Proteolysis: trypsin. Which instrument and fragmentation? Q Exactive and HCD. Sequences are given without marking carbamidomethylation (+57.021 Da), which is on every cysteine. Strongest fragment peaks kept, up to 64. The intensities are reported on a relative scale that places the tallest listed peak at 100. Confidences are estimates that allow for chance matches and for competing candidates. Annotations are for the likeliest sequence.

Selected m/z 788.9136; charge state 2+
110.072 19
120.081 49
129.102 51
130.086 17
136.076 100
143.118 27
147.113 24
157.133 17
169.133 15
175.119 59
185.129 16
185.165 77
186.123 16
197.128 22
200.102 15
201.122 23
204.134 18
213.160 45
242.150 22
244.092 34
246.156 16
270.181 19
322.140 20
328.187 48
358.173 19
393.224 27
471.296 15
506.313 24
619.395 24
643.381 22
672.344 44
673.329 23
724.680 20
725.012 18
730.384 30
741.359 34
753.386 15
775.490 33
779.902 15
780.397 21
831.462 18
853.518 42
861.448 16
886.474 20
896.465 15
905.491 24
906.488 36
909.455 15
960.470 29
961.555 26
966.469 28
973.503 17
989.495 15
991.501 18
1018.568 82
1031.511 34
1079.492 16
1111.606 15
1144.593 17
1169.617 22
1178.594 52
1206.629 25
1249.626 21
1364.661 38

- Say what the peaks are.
  120.081: immonium F
175.119: y1
185.165: a2
213.160: b2
244.092: GGE internal
246.156: y2
270.181: GVI internal
328.187: b3
393.224: y3
506.313: y4
619.395: y5
775.490: y7
779.902: prec-H2O++
780.397: prec-NH3++
961.555: y9
1018.568: y10
1178.594: y11
1249.626: y12
1364.661: y13

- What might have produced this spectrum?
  {"VLDACGGEGVIIFAR": "99%"}

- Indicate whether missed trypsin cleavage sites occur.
  None present.

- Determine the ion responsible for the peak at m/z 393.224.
  The signal at m/z 393.224 is annotated y3: the last 3 residues (FAR), charge 1+.

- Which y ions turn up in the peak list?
  y1, y2, y3, y4, y5, y7, y9, y10, y11, y12 and y13.

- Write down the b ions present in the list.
  b2 and b3.